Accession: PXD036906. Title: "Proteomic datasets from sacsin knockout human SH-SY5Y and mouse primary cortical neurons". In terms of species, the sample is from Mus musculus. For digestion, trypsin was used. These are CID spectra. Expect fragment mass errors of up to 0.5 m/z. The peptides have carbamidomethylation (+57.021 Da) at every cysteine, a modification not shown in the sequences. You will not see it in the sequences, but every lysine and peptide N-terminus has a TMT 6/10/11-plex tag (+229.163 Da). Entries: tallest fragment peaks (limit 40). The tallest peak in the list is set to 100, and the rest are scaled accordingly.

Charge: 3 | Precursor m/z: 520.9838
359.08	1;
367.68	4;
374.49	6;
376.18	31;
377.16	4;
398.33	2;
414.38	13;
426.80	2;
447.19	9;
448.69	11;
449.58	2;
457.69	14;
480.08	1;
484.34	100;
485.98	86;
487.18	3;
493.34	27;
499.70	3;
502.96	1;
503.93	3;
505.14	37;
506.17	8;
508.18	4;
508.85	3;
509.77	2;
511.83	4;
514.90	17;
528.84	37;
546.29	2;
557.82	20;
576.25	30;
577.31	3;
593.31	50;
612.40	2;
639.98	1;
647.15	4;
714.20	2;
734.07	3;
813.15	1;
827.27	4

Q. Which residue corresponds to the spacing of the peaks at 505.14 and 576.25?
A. Difference 71.11, in line with alanine (A) (residue mass 71.04).

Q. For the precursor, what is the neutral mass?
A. Take the m/z, subtract 1.00728, multiply what remains by 3, and you get 1559.930 Da.

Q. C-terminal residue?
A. Lysine, i.e. K.

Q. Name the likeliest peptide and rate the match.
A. TALAAGLSAAEK
Confidence in the match: 0.99

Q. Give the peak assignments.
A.
ion	m/z
y_1+	376.18
y_2+	505.14
y_3+	576.25
y_4+	647.15
y_5+	734.07
y_5++	367.68
b_6+	714.20
b_7+	827.27
b_7++	414.38
b_8++	457.69
b_9++	493.34
b_10++	528.84
b_11++	593.31
b_8-H2O++	448.69
b_9-H2O++	484.34
y_1+ M+1	377.16
y_2+ M+1	506.17
y_3+ M+1	577.31

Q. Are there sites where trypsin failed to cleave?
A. No missed cleavages.

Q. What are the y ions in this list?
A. y1, y2, y3, y4 and y5.

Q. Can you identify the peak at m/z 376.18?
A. That peak, m/z 376.18, is y_1+: the last residue (K), charge 1+.

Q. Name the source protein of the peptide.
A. Coiled-coil domain-containing protein 93 (Ccdc93, Q7TQK5), residues 225 to 236.